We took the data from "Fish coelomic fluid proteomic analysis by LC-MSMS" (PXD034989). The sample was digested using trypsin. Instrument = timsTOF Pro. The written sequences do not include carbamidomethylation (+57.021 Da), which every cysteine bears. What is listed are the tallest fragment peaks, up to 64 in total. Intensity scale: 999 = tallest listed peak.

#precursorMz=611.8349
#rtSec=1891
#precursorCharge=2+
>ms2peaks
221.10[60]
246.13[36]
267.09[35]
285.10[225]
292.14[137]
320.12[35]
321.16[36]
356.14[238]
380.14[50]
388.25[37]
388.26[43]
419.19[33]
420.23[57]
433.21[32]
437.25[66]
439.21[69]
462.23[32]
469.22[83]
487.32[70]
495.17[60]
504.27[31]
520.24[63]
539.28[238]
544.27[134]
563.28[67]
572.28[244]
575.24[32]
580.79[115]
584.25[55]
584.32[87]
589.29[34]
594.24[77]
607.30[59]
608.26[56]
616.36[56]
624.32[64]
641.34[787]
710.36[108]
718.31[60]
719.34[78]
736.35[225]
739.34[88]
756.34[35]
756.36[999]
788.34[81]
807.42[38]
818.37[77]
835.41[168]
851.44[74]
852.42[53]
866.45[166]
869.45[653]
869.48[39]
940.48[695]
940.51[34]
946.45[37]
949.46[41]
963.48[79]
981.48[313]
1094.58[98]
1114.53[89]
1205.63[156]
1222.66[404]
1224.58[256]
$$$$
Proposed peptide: KLDSYEVQLK (0.99)
Elemental formula: C55H91N13O18; Monoisotopic mass: 1221.6605 Da; Matched intensity: 23%; Bond coverage: 7 of 9; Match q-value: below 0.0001
Identified fragments:
388.25: y3
487.32: y4
539.28: y9-NH3 2+
589.29: b5-H2O
607.30: b5
616.36: y5
736.35: b6
807.42: a7
835.41: b7
866.45: y7
946.45: b8-NH3
963.48: b8
981.48: y8
1094.58: y9
1222.66: p